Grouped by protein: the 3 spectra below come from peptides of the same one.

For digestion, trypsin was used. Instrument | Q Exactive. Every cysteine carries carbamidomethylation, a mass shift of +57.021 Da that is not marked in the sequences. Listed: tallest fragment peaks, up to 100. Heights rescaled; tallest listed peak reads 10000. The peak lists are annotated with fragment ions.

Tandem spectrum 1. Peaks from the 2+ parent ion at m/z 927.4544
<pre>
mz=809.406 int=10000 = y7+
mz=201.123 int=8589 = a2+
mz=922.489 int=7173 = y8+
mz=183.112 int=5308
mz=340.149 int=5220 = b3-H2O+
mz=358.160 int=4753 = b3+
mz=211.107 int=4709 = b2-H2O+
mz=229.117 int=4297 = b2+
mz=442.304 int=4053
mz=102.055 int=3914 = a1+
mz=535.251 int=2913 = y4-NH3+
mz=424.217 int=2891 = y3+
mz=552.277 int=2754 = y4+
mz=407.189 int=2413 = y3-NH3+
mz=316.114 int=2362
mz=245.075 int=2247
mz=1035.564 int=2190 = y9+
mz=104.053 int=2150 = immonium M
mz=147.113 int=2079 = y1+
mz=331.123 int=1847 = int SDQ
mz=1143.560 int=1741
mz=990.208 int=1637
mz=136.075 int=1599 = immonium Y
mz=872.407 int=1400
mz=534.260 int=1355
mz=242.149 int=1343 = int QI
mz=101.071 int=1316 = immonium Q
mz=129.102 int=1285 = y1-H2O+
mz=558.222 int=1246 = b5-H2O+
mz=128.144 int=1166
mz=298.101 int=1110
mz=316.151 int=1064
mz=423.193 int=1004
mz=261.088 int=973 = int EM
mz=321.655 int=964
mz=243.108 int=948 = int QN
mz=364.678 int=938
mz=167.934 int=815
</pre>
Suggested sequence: EVEMSDQIIGSIQNYK - confident

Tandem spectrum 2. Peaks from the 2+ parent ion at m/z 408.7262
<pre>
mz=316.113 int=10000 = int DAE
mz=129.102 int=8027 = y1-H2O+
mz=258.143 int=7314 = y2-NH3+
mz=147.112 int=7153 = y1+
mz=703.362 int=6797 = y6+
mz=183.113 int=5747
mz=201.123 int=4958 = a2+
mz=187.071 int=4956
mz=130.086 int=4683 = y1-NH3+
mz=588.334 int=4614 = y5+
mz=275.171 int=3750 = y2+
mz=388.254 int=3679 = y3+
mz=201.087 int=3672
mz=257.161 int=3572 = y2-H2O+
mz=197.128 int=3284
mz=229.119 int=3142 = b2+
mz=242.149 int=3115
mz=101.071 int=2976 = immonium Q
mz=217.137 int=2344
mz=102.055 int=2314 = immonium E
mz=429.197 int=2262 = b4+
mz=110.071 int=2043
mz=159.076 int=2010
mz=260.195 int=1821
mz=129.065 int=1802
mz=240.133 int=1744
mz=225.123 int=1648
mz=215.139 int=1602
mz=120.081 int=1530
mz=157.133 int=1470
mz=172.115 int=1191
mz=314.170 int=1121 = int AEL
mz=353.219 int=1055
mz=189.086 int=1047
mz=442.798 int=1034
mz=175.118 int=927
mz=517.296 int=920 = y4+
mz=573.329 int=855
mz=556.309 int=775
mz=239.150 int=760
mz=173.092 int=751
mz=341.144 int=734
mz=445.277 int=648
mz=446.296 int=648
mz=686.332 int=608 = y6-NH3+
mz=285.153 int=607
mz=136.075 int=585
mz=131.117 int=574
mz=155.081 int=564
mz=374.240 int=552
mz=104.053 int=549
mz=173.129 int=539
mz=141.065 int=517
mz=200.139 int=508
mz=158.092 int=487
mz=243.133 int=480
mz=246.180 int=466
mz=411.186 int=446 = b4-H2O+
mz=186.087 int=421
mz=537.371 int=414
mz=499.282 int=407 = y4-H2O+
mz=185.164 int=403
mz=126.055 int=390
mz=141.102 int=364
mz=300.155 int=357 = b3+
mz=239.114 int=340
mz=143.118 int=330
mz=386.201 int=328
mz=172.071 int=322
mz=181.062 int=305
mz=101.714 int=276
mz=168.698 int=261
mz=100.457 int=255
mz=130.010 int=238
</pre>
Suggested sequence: LDAELQK - confident

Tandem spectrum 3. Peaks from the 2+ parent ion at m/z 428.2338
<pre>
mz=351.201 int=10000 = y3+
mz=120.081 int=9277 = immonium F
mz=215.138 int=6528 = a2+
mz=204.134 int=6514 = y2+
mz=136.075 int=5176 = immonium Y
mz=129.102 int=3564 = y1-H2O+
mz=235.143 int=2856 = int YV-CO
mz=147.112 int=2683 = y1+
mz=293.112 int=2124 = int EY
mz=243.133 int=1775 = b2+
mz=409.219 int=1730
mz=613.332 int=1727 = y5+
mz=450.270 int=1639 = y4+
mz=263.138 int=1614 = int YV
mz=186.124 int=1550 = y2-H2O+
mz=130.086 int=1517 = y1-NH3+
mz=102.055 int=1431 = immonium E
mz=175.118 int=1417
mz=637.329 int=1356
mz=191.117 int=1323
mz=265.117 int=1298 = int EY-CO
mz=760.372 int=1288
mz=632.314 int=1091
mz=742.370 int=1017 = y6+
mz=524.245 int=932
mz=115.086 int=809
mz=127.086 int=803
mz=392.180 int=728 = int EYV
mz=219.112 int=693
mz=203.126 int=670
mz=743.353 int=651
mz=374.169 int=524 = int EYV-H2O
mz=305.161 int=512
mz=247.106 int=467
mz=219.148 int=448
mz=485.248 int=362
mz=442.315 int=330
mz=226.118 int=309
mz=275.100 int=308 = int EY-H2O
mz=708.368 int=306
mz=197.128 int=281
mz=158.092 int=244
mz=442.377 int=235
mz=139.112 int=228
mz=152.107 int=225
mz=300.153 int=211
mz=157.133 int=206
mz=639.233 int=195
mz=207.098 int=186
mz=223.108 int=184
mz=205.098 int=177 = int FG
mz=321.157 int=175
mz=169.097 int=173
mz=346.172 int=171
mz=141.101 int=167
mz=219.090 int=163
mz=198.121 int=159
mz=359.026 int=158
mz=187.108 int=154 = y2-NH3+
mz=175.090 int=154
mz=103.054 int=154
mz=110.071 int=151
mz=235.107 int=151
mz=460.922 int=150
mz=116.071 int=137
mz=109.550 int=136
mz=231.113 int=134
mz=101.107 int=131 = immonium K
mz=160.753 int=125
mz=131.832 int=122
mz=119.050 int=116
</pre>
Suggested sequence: LEYVFGK - confident
Further peaks fit a co-eluting peptide: FALDAYR [z=2] - y1+ 175.118, b2+ 219.112, y3+ 409.219, y4+ 524.245, y5+ 637.329, y6+ 708.368

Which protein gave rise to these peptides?
PPM-type phosphatase domain-containing protein (HMPREF9195_01703, A0AA87NQ92, Treponema medium).

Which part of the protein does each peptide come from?
LEYVFGK (289-295), LDAELQK (303-309), EVEMSDQIIGSIQNYK (469-484).

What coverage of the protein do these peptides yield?
The covered part amounts to 30 of 709 residues (4%).